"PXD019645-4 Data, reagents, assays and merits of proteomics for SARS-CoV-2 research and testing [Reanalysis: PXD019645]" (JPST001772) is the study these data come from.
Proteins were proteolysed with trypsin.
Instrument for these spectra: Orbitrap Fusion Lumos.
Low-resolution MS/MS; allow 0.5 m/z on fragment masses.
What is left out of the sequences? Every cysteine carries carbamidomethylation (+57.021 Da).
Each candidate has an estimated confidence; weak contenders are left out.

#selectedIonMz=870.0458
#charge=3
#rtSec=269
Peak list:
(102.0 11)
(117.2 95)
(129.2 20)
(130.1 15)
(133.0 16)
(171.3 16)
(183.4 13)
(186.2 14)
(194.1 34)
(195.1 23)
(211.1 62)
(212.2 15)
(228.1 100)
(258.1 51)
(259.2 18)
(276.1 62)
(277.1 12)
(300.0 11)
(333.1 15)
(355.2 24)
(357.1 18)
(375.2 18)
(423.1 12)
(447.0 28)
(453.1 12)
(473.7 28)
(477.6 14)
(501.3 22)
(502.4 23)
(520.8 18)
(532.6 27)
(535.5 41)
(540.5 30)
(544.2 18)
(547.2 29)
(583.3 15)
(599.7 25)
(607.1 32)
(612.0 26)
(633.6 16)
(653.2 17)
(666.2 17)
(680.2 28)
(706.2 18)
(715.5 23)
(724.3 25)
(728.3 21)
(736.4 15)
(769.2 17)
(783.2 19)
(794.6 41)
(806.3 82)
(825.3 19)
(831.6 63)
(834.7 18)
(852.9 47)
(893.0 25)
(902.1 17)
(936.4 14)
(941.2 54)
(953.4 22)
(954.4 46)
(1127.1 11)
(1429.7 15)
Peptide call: VQEGSARPPSAVACEDCSCRDEK
Posterior probability: 99%
Molecular formula: C101H166N34O41S3; Calculated mass: 2607.1112 Da; Precursor error: +1.7 ppm; Bonds covered: 11 of 22
Marked peaks:
- y(2), 276.1
- y(4), 547.2
- y(7), 954.4
- y(8)^2, 535.5
- y(9)^2, 599.7
- y(11)^2, 715.5
- y(16)^2, 941.2
- y(21)^3, 794.6
- b(2), 228.1
- b(3), 357.1
- b(5), 501.3
- b(7), 728.3
- b(8), 825.3
- y(1)-H2O, 129.2
- y(2)-H2O, 258.1
- y(7)-H2O, 936.4
- b(2)-NH3, 211.1
- y(7)^2 or y(11)^3, 477.6
- b(14)^2 or y(11)-H2O^2, 706.2